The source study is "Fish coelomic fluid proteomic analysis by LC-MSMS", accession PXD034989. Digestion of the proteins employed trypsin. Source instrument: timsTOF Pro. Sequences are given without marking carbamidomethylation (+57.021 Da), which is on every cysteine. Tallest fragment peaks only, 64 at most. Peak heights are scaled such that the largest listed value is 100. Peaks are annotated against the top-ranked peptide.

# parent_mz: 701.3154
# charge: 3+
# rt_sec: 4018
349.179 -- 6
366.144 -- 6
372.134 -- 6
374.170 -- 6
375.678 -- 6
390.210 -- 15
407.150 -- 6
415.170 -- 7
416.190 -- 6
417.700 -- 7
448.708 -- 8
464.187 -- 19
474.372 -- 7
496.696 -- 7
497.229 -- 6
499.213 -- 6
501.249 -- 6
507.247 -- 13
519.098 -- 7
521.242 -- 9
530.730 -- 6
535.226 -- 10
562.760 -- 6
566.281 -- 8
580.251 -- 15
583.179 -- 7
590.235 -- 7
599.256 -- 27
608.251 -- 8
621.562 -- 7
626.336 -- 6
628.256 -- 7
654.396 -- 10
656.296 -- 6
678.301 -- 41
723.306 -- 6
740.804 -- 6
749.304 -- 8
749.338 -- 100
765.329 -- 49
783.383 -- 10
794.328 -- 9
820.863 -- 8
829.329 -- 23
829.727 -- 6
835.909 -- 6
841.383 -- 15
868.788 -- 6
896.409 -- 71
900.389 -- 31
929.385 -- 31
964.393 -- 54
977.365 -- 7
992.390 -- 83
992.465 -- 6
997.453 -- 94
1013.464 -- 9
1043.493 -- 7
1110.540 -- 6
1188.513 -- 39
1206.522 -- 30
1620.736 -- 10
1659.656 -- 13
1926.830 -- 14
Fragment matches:
m/z 390.21: y(3)
m/z 678.30: y(5)
m/z 749.34: y(6)
m/z 896.41: y(7)
m/z 448.71: y(7)^2
m/z 997.45: y(8)
m/z 1110.54: y(9)
m/z 366.14: b(3)
m/z 829.33: b(7)
m/z 415.17: b(7)^2
m/z 992.39: b(8)
m/z 496.70: b(8)^2
m/z 1206.52: b(10)
m/z 501.25: y(4)-17
m/z 765.33: b(7)-64
m/z 1188.51: b(10)-18
m/z 964.39: a(8)
m/z 464.19: PHND internal
Hits:
- M[Oxidation]FAPHNDYITFACQWGK (confidence 99%)
Elemental formula: C96H132N24O26S2 | Precursor mass error: +2.7 ppm | Matched intensity: 60% | Backbone bonds with an ion: 8 of 16 | Protein: Complement factor H-related protein 2-like isoform X1 (LOC109059361, A0A9Q9XYA2) | Neutral mass: 2100.924 Da | Residues whose order the peaks leave open: M1-A3, P4-D7, C13-Q14, W15-K17